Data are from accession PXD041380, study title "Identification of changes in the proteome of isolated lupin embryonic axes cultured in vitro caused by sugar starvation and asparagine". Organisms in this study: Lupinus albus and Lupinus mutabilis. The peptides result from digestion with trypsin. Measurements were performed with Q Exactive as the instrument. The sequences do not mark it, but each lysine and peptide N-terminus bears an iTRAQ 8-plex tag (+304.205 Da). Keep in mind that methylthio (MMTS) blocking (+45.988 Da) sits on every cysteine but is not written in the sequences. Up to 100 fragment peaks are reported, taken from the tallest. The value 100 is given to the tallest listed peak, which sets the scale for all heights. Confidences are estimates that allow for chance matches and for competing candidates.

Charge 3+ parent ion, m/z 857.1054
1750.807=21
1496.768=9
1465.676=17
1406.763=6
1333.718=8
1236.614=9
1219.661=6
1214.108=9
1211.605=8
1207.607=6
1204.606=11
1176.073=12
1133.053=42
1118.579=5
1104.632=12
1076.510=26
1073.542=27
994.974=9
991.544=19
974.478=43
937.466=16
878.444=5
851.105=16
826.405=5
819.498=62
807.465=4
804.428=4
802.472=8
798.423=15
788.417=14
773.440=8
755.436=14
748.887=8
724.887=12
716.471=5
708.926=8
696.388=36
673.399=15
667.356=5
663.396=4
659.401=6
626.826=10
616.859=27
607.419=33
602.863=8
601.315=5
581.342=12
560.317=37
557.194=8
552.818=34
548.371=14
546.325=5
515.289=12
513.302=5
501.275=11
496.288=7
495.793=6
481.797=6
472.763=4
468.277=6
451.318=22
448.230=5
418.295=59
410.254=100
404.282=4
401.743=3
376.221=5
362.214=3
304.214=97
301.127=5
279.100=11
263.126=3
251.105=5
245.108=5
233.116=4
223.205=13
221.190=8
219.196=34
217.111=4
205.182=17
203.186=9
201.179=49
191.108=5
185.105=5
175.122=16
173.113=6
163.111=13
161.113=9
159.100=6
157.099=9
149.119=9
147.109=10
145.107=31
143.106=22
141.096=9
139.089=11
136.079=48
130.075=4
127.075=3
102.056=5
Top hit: IYDYDVYNDLGDPDKGV
Posterior probability: 0.99
Share of listed intensity explained: 51%
Bonds covered: 11 of 16
Protein: Lipoxygenase (Lalb_Chr05g0218481, A0A6A4QHC2)
Position in protein: 265-281
Neutral mass: 2568.294 Da
Cleavage: one end was not made by the enzyme
Residues the ladder does not order: Y4-D5, G11-D12, P13-D14, K15-V17
Fragment annotation: 410.254 [y5^2] | 304.214 [y3^2] | 819.498 [y5] | 418.295 [b1] | 136.079 [Imm-Y] | 974.478 [b5] | 696.388 [b3] | 552.818 [y8^2] | 607.419 [y3] | 1073.542 [b6] | 1076.510 [y16^2] | 1750.807 [b12] | 991.544 [y7] | 1465.676 [b9] | 937.466 [y14^2] | 851.105 [prec-H2O^3] | 798.423 [y12^2] | 1104.632 [y8] | 157.099 [y2-H2O] | 1236.614 [b7] | 1496.768 [y11] | 994.974 [y15^2] | 748.887 [y11^2] | 802.472 [y5-NH3] | 557.194 [int(YDYD)] | 1333.718 [y10] | 1219.661 [y9] | 667.356 [y10^2] | 601.315 [y9-H2O^2] | 401.743 [y5-NH3^2]